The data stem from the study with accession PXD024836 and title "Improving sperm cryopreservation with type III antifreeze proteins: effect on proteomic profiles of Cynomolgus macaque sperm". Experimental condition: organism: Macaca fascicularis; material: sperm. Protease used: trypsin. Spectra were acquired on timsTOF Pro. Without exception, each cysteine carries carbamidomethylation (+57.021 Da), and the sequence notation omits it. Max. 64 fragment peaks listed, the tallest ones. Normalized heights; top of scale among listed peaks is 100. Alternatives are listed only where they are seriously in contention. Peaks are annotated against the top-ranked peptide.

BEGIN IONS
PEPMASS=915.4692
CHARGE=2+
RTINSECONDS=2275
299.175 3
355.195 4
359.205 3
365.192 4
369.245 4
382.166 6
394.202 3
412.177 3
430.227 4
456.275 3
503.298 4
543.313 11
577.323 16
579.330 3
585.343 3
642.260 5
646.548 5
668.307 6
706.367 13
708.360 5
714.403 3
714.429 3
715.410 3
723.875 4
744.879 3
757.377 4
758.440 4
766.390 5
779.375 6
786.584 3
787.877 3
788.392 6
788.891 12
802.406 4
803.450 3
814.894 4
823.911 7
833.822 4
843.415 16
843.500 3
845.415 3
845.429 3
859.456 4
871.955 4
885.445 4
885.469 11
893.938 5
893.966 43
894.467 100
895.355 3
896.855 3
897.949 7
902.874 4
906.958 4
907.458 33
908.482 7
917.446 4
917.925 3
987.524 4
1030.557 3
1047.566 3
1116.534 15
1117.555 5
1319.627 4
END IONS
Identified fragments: 577.323 [y5], 706.367 [y6], 843.415 [y7], 1116.534 [y9], 766.390 [y13(2+)], 299.175 [b3], 714.403 [b7], 987.524 [b9], 757.377 [y13-H2O(2+)], 906.958 [p-NH3(2+)]
Best match: [Carbamyl]-AIASSLKSWHETLTSR
Confidence: 0.20
Not ruled out: AIASSLK[Carbamyl]SWHETLTSR [0.15]
Neutral mass: 1828.924 Da